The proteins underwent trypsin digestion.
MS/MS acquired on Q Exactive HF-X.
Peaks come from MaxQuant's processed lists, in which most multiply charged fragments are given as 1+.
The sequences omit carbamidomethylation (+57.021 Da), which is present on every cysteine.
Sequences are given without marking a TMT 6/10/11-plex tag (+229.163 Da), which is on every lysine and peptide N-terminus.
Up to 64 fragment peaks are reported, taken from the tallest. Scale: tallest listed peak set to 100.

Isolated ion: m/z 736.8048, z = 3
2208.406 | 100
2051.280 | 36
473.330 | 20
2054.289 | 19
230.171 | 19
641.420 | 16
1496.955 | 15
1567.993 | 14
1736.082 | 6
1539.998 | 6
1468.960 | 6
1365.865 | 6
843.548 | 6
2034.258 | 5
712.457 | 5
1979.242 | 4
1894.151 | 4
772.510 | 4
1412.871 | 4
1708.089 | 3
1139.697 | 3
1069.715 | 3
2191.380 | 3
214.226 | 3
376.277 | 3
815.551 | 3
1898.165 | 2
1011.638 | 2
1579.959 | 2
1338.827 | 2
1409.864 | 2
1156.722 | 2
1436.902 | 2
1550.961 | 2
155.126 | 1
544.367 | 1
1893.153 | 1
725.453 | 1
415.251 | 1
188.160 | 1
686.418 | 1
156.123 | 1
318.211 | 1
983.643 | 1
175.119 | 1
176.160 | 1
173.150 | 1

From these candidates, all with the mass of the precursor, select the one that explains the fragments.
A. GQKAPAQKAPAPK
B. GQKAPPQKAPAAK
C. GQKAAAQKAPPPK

Result: A, GQKAPAQKAPAPK. The matched b and y ions number 16 for A, 6 for B and 8 for C.

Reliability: secure
Peak assignments:
parent: 2208.406
y2: 473.330
cleaved tag: 230.171
y4: 641.420
b8: 1496.955
b9: 1567.993
b11: 1736.082
a9: 1539.998
a8: 1468.960
y9: 1365.865
b4: 843.548
y5: 712.457
b3: 772.510
a11: 1708.089
b7: 1139.697
y6: 1069.715
y1: 376.277
a4: 815.551
b6: 1011.638
y10: 1436.902
b9-NH3: 1550.961
y3: 544.367
internal PAQKA: 725.453
b2: 415.251
a6: 983.643